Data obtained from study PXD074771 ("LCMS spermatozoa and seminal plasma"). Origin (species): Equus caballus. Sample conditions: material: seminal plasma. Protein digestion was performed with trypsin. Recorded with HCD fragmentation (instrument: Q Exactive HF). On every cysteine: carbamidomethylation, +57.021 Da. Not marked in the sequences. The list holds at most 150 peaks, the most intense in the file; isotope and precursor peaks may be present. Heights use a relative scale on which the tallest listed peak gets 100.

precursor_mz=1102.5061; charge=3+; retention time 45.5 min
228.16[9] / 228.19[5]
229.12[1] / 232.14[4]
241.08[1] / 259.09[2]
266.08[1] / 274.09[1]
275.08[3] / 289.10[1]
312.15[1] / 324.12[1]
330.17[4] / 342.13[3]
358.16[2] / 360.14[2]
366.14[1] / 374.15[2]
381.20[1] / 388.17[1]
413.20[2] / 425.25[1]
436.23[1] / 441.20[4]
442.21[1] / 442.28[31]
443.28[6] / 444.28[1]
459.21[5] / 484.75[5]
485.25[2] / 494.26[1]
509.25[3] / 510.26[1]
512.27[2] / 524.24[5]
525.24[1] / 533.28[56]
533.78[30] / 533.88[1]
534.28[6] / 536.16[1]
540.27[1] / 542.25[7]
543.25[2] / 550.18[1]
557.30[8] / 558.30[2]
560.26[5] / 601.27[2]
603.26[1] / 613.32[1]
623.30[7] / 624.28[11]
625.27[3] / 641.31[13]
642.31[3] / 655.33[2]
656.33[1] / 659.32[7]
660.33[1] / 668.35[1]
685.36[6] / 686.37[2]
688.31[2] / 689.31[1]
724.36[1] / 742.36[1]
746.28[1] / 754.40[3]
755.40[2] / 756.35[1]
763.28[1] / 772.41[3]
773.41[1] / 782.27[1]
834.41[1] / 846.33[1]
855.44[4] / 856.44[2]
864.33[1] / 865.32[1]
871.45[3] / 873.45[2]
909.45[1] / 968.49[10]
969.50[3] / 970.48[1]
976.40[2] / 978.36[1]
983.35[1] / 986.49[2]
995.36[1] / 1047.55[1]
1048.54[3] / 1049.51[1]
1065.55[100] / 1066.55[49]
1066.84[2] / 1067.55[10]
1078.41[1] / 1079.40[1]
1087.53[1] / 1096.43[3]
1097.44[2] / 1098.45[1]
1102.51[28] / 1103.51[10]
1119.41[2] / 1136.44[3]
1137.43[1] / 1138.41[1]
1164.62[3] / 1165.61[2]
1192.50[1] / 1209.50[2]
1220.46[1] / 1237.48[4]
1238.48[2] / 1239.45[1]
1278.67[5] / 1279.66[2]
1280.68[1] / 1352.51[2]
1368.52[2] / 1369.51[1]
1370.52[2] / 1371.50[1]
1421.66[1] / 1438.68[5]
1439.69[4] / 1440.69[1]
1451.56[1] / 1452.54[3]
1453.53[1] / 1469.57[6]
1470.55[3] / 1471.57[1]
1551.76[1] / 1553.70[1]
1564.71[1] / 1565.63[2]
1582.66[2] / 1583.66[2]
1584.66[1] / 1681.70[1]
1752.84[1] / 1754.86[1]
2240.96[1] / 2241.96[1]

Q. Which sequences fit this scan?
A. TVEETVITMTCCQSNLCNVPPWQDPLGR, probability 99%

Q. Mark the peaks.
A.
- 232.14: y2 +GR
- 442.28: y4 +PL
- 557.30: y5 +D
- 685.36: y6 +Q
- 871.45: y7 +W
- 436.23: y7(2+)
- 968.49: y8 +P
- 484.75: y8(2+)
- 1065.55: y9 +P
- 533.28: y9(2+)
- 1164.62: y10 +V
- 1278.67: y11 +N
- 1438.68: y12 +C
- 1551.76: y13 +L
- 1752.84: y15 +SN
- 330.17: b3 +TVE
- 459.21: b4 +E
- 560.26: b5 +T
- 659.32: b6 +V
- 772.41: b7 +I
- 873.45: b8 +T
- 2240.96: b19
- 425.25: y4-NH3
- 540.27: y5-NH3
- 668.35: y6-NH3
- 1047.55: y9-H2O
- 1421.66: y12-NH3
- 312.15: b3-H2O
- 441.20: b4-H2O
- 542.25: b5-H2O
- 641.31: b6-H2O
- 754.40: b7-H2O
- 855.44: b8-H2O
- 986.49: b9-H2O
- 1087.53: b10-H2O
- 1102.51: p(3+)
- 229.12: internal-VE
- 241.08: internal-EE-H2O
- 259.09: internal-EE
- 275.08: internal-CN
- 289.10: internal-CQ
- 342.13: internal-EET-H2O
- 358.16: internal-VEE
- 360.14: internal-EET
- 374.15: internal-CNV
- 388.17: internal-NLC
- 509.25: internal-PPWQ
- 536.16: internal-CCQS
- 624.28: internal-PPWQD
- 443.28: y4 M+1
- 485.25: y8(2+) M+1
- 510.26: internal-PPWQ M+1
- 533.78: y9(2+) M+1
- 534.28: y9(2+) M+2
- 543.25: b5-H2O M+1
- 642.31: b6-H2O M+1
- 660.33: b6 M+1
- 686.37: y6 M+1
- 773.41: b7 M+1
- 856.44: b8-H2O M+1
- 969.50: y8 M+1
- 1066.55: y9 M+1
- 1067.55: y9 M+2
- 1439.69: y12 M+1
- 1440.69: y12 M+2
- 2241.96: b19 M+1

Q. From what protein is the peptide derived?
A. Glycosylphosphatidylinositol anchored high density lipoprotein binding protein 1 (GPIHBP1, F6T0H2), residues 182 to 209.

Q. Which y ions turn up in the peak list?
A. y2, y4, y5, y6, y7, y8, y9, y10, y11, y12, y13 and y15.

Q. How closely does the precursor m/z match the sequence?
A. Calculation gives m/z 1102.5068, hence an error of -0.6 ppm.

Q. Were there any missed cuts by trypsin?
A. The peptide contains none.